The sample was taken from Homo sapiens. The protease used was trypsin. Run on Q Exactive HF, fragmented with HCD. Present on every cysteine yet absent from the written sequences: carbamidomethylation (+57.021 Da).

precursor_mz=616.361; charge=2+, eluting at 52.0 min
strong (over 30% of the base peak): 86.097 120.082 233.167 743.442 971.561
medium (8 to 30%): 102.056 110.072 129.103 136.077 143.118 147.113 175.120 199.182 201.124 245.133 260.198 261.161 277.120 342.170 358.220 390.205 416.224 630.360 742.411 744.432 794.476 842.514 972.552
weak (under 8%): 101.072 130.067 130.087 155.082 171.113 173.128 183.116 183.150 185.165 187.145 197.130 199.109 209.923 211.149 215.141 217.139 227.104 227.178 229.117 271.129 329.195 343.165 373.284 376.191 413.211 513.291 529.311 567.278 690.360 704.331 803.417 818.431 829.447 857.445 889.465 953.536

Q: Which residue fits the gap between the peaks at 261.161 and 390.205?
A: The gap comes to 129.044. The residue that fits is glutamate (E), residue mass 129.043.

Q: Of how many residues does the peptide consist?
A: It has 11 residues.

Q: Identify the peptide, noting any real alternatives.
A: LFEVITLSGPR
Estimated probability: 99%

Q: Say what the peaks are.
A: [(86.097, "imm L/I"), (102.056, "imm E"), (120.082, "imm F"), (155.082, "internal-GP"), (173.128, "internal-LS-CO"), (175.120, "y1"), (187.145, "internal-IT-CO"), (197.130, "internal-IT-H2O"), (201.124, "internal-LS"), (215.141, "internal-IT"), (233.167, "a2"), (261.161, "b2"), (277.120, "internal-FE"), (329.195, "y3"), (376.191, "internal-FEV"), (390.205, "b3"), (416.224, "y4"), (529.311, "y5"), (630.360, "y6"), (743.442, "y7"), (842.514, "y8"), (953.536, "y9-H2O"), (971.561, "y9")]

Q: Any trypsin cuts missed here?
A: Missed sites: 0.

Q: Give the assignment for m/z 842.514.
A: The signal at m/z 842.514 corresponds to y8, namely the last 8 residues (VITLSGPR), charge 1+.